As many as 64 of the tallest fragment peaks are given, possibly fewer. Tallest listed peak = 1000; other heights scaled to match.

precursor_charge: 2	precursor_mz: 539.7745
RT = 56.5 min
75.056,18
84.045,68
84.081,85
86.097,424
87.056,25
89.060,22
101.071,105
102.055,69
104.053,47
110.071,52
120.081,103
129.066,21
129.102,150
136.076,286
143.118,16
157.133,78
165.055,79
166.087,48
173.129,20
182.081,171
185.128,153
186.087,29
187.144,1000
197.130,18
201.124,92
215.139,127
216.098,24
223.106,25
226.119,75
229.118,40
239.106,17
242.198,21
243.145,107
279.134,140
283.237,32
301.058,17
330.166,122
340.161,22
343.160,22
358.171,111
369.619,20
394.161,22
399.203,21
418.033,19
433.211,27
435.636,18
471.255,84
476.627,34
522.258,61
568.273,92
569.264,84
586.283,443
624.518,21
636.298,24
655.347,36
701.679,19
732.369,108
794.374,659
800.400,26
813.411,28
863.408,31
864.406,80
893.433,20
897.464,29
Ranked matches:
* TIDINKDPY: 99%
Calculated mass: 1077.5342 Da
Precursor error: +0.2 ppm
Protein: Splicing factor 3A subunit 2 (SF3A2, Q15428)
Location: 37-45
Species: Homo sapiens
Order taken from the database: T1-I2
Annotated peaks: y(1) at 182.081; y(2) at 279.134; y(3) at 394.161; y(4) at 522.258; y(5) at 636.298; y(7) at 864.406; b(2) at 215.139; b(3) at 330.166; b(8) at 897.464; b(2)-18 at 197.130; a(2) at 187.144; int(ID-28) at 201.124; int(ID) at 229.118; int(NK) at 243.145; int(DIN) at 343.160; int(NKD) at 358.171; int(DINK) at 471.255; imm. K-17 at 84.081; imm. L/I at 86.097; imm. N at 87.056; imm. Y at 136.076

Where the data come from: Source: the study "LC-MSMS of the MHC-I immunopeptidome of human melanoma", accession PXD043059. In terms of species, the sample is from Homo sapiens. Sample details: extract: MHC class I immunoprecipitated peptides. The peptides were measured without protease digestion. Note that the instrument was orbitrap.